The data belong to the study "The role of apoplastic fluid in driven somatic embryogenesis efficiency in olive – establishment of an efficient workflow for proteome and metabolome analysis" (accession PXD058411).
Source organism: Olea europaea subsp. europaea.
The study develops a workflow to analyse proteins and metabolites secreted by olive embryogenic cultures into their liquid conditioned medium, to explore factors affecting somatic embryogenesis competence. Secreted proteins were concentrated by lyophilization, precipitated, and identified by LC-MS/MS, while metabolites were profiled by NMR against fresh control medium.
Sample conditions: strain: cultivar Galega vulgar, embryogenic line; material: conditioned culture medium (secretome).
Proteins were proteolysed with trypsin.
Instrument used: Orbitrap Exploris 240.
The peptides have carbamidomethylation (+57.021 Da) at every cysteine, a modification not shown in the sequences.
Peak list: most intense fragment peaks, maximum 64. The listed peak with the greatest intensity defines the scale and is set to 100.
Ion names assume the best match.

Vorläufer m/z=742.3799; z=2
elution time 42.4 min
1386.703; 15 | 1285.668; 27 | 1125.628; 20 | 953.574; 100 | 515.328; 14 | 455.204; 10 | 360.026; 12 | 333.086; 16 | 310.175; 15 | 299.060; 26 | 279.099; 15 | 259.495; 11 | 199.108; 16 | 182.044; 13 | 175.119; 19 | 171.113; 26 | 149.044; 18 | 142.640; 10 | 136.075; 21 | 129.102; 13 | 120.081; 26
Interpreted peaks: a2 (171.113) | y1 (175.119) | b2 (199.108) | internal CGD (333.086) | y5 (515.328) | y9 (953.574) | y11 (1125.628) | y12 (1285.668) | y13 (1386.703)
Top candidate: PTCGDPDLLAGVIR (prob. 90%)
Elemental formula: C63H106N18O21S
Theoretical neutral mass: 1482.7501 Da
Error: -3.2 ppm
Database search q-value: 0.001
Protein: Beta-xylosidase alpha-L-arabinofuranosidase 2-like (OLEA9_A062204, A0A8S0P6X0)
Protein positions: 275-288
Observed mass: 1482.745 Da